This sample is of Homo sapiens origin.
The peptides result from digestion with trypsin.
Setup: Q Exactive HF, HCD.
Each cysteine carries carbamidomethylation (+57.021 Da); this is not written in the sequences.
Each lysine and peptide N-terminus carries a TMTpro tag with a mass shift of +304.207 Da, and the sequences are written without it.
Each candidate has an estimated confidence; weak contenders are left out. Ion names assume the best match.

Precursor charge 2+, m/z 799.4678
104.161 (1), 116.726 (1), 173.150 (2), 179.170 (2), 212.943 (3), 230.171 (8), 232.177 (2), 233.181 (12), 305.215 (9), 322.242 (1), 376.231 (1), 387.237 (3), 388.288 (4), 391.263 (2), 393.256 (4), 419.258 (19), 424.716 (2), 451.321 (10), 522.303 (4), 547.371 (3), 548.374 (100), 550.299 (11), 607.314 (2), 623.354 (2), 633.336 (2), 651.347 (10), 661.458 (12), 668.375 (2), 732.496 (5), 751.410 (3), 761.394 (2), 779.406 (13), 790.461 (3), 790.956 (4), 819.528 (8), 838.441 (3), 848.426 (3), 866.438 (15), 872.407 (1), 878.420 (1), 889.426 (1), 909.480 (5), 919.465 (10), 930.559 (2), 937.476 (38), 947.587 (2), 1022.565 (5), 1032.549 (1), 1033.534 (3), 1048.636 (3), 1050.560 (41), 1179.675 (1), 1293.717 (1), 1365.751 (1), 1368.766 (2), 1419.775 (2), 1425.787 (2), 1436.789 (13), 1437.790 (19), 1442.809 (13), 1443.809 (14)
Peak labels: 548.37 = y2, 1050.56 = b7, 937.48 = b6, 419.26 = b1, 866.44 = b5, 779.41 = b4, 661.46 = y3, 550.30 = b2, 651.35 = b3, 451.32 = y1, 919.47 = b6-H2O, 305.22 = tag ion, 819.53 = y5, 1022.57 = a7, 732.50 = y4, 909.48 = a6, 522.30 = a2, 790.96 = prec-NH3++, 1048.64 = y7, 1033.53 = b7-NH3, 848.43 = b5-H2O, 838.44 = a5, 751.41 = a4, 790.46 = prec-H2O++, 947.59 = y6, 391.26 = a1, 761.39 = b4-H2O, 623.35 = a3, 930.56 = y6-NH3, 633.34 = b3-H2O, 1032.55 = b7-H2O, 1179.68 = y8
Proposed peptide: NMTQSALPK [99%]
Modified residues: only the fixed ones; Molecular formula: C57[13C]14H122N14[15N]4O20S; Monoisotopic mass: 1596.9155 Da; Explained intensity: 74%; Cleavages seen: 8 of 8; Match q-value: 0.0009; Source protein: Obg-like ATPase 1 (OLA1, Q9NTK5); Location: 286-294; Observed mass: 1596.921 Da; Residues the ladder does not order: none